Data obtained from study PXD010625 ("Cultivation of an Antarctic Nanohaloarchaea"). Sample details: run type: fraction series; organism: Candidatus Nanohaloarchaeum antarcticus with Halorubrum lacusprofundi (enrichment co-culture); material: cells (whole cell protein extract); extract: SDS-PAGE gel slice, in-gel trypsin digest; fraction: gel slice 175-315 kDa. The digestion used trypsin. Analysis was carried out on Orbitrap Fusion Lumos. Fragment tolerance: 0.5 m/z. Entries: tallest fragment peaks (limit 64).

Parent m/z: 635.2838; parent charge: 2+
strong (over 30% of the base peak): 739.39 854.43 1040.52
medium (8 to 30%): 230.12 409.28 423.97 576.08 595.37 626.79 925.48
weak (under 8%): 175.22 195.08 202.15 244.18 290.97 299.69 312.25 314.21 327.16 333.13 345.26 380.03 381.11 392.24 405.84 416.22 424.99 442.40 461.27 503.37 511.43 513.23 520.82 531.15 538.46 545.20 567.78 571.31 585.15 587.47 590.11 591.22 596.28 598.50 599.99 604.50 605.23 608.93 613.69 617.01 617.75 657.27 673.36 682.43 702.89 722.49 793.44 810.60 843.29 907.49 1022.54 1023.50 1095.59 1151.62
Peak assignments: [(175.22, "y1 +R"), (312.25, "y2 +H"), (409.28, "y3 +P"), (595.37, "y4 +W"), (682.43, "y5 +S"), (739.39, "y6 +G"), (854.43, "y7 +D"), (925.48, "y8 +A"), (1040.52, "y9 +D"), (520.82, "y9++"), (230.12, "b2 +TQ"), (345.26, "b3 +D"), (416.22, "b4 +A"), (531.15, "b5 +D"), (1095.59, "b10"), (907.49, "y8-H2O"), (1022.54, "y9-H2O"), (1151.62, "y10-NH3"), (576.08, "y10-H2O++"), (327.16, "b3-H2O"), (513.23, "b5-H2O"), (571.31, "b6-NH3"), (657.27, "b7-H2O"), (202.15, "a2"), (596.28, "y4 iso1")]
Peptide: TQDADGSWPHR
Match confidence: 99%
Modifications: none
Formula: C53H76N18O19
Precursor error: -0.3 ppm
Matched intensity: 69%
Cleavages seen: 9 of 10
Measured neutral mass: 1268.553 Da
Residues whose order the peaks leave open: T1-Q2